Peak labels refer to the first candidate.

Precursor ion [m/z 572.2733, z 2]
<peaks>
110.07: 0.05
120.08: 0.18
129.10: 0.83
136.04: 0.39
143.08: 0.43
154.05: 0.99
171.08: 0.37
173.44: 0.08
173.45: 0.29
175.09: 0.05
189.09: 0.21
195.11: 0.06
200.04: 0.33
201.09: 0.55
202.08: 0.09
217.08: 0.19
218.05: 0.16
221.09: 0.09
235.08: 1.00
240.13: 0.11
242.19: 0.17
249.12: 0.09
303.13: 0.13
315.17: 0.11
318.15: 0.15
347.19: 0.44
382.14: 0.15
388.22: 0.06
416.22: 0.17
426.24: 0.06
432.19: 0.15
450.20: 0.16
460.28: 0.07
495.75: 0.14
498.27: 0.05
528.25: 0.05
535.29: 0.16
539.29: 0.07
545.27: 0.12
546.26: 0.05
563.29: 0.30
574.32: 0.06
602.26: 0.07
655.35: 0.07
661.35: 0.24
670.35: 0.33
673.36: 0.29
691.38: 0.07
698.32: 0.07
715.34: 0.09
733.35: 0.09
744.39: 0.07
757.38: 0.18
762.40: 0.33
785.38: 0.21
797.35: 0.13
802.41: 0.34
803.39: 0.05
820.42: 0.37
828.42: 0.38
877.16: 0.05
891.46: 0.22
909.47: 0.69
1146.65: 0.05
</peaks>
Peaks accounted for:
mz,ion
347.19,y3
460.28,y4
574.32,y5
661.35,y6
762.40,y7
909.47,y8
235.08,b2
382.14,b3
797.35,b7
201.09,y2-H2O
744.39,y7-H2O
891.46,y8-H2O
171.08,b2-CH4SO
318.15,b3-CH4SO
733.35,b7-CH4SO
303.13,internal-TSN
315.17,internal-SNL
416.22,internal-TSNL
450.20,internal-FTSN
120.08,Imm-F
Likeliest peptide: SM(ox)FTSNLKEA
Assignment confidence: firm
Mods: oxidation on M2
Calculated monoisotopic mass: 1142.5278 Da
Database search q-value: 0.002
Protein match: Kelch repeat and BTB domain-containing protein 4 (KBTBD4, Q9NVX7)
Species: Homo sapiens

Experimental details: The sample analysed here came from Homo sapiens. Protease digestion: not performed. The instrument was Orbitrap Fusion.